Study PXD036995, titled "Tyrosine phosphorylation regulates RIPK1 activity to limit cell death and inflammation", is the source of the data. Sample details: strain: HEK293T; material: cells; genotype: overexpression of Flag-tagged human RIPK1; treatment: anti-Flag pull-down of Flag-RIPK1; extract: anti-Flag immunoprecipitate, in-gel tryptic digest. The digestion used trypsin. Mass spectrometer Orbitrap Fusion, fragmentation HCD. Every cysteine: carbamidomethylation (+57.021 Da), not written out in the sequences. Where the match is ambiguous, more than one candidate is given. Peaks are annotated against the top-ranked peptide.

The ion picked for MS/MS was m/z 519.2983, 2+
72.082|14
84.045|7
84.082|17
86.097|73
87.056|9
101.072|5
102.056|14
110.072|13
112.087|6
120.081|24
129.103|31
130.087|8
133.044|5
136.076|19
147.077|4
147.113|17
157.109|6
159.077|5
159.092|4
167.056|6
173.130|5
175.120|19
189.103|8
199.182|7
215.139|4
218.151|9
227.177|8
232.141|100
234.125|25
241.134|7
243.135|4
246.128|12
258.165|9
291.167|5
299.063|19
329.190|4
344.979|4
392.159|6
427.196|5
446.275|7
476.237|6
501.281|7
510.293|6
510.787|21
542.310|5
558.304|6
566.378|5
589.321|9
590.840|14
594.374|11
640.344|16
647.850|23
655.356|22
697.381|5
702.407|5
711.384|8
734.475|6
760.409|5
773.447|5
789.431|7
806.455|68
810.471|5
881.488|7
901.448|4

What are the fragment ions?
{"175.12": "y1 +R", "232.14": "y2 +G", "711.38": "y7", "881.49": "y9 +GI", "594.37": "b6", "806.46": "b8 +PD", "157.11": "y1-H2O", "427.20": "y4-NH3", "789.43": "b8-NH3", "566.38": "a6", "510.29": "prec-H2O^2+", "510.79": "prec-NH3^2+", "86.10": "L/I immonium", "112.09": "R-NH3 immonium"}

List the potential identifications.
RGIPGLPDGR
Estimated confidence: very strong

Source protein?
Multifunctional protein CAD (CAD, P27708), residues 1839 to 1848.

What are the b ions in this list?
b6 and b8.